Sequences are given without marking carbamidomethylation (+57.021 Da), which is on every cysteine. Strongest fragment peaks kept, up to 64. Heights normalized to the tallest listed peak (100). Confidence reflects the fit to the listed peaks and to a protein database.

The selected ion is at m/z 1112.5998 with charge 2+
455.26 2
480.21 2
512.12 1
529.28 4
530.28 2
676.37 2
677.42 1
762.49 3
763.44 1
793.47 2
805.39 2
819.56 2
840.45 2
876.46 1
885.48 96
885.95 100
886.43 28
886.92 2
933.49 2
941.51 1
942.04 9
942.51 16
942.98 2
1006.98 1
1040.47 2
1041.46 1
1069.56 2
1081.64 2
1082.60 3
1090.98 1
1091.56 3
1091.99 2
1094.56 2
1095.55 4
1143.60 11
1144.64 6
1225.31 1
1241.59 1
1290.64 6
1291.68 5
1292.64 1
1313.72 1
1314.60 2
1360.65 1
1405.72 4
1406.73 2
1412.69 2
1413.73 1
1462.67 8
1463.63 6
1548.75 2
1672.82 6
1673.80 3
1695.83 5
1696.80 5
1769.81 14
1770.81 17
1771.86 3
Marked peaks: 529.28 -> y5, 676.37 -> y6, 805.39 -> y7, 933.49 -> y8, 1143.60 -> y10, 1290.64 -> y11, 1405.72 -> y12, 1462.67 -> y13, 1672.82 -> y15, 1769.81 -> y16, 885.95 -> y16++, 942.04 -> y17++, 455.26 -> b4, 762.49 -> b7, 1081.64 -> b10, 1291.68 -> b12, 1548.75 -> b14, 1695.83 -> b15, 763.44 -> b7 13C, 1144.64 -> y10 13C, 1292.64 -> b12 13C, 1406.73 -> y12 13C, 1463.63 -> y13 13C, 1673.80 -> y15 13C, 1696.80 -> b15 13C, 1770.81 -> y16 13C
Putative peptide: VLELPPLGDFPLQEFPVGEK
Confidence in the match: almost certain, 99%
Competing matches: none close
Modified residues: none | Precursor error: +1.0 ppm | Cleavages seen: 11 of 19 | Stretches of unproven order: V1-E3, P6-L7, P11-L12, P16-K20

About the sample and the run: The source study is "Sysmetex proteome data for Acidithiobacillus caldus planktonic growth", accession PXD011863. The specimen is from Acidithiobacillus caldus. Part of a biomining project studying planktonic and mineral-attached (biofilm) cells of acidophilic bacteria during chalcopyrite bioleaching, alone or in combinations and inoculation orders. This dataset holds proteomes of planktonic Acidithiobacillus caldus cells. Sample conditions: material: planktonic cells. Protease: trypsin. Recorded on LTQ Orbitrap Elite. Fragments were measured at unit resolution, so match them within 0.5 m/z.